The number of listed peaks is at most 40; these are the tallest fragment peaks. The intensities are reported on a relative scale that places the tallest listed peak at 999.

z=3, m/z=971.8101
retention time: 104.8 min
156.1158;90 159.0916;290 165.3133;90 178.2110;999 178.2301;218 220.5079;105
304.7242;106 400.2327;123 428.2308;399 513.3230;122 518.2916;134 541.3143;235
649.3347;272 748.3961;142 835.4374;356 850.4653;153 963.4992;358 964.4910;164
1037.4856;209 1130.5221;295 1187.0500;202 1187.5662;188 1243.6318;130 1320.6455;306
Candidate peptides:
1) GALWILGEYC[Carbamidomethyl]STK[GG]EDIQSVMTEIR (90%)
PTMs: carbamidomethylation on C10 and a diglycine remnant of ubiquitin on K13; Theoretical neutral mass: 2912.4048 Da; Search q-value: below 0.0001; Protein: Coatomer subunit beta (COPB1, P53618); Measured neutral mass: 2912.408 Da
Identified fragments: 518.2916 is y4, 649.3347 is y5 +M, 748.3961 is y6 +V, 835.4374 is y7 +S, 963.4992 is y8 +Q, 1320.6455 is y11 +EDI, 1037.4856 is y16++, 1130.5221 is y18++ +GE, 1187.0500 is y19++ +L, 428.2308 is b4, 541.3143 is b5 +I, 400.2327 is a4, 513.3230 is a5, 159.0916 is Imm-W

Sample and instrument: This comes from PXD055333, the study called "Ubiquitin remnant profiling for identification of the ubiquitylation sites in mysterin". Sample organism: Homo sapiens. Enzymatic digestion was performed using trypsin. Recorded with HCD fragmentation (instrument: Orbitrap Fusion Lumos).